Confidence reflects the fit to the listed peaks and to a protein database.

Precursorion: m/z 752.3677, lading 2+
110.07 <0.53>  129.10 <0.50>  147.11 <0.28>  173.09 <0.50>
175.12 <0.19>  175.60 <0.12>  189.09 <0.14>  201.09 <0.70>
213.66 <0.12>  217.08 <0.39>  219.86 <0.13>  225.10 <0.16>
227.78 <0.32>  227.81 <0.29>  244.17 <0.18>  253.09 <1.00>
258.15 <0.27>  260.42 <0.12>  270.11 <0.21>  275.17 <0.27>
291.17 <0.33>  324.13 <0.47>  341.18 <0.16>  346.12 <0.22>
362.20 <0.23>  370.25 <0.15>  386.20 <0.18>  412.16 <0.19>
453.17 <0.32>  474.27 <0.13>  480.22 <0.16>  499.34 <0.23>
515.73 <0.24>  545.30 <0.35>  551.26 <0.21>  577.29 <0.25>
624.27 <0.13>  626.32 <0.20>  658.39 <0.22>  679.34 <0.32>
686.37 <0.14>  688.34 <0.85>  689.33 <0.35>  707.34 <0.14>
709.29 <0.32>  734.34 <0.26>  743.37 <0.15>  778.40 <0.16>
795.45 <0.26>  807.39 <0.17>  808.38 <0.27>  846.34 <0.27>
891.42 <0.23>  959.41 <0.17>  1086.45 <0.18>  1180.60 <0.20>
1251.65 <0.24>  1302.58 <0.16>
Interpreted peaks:
y1 +K: 147.11
y2 +Q: 275.17
y4 +AQ: 474.27
y5 +A: 545.30
y6 +I: 658.39
y7 +H: 795.45
y10 +EQQ: 1180.60
y11 +A: 1251.65
y11++: 626.32
b2 +DH: 253.09
b3 +A: 324.13
b4 +E: 453.17
b6 +QQ: 709.29
b7 +H: 846.34
b8++ +I: 480.22
b9++ +A: 515.73
b10++ +A: 551.26
y1-H2O: 129.10
y2-NH3: 258.15
y3-NH3: 386.20
a2: 225.10
parent-H2O++: 743.37
internal AE-CO: 173.09
internal AE: 201.09
immonium H: 110.07
Rank 1: DHAEQQHIAAQQK
Est. probability: 0.99
Theoretical neutral mass: 1502.7226 Da | Matched intensity: 52% | Cleavages seen: 10 of 12 | Source protein: SOSS complex subunit C (Inip, Q3TXT3) | Protein positions: 57-69 | Neutral mass: 1502.721 Da

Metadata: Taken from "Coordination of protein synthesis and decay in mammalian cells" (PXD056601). The material is from Mus musculus. Protease for the digest: trypsin. Instrument: Orbitrap Exploris 480; fragmentation: HCD.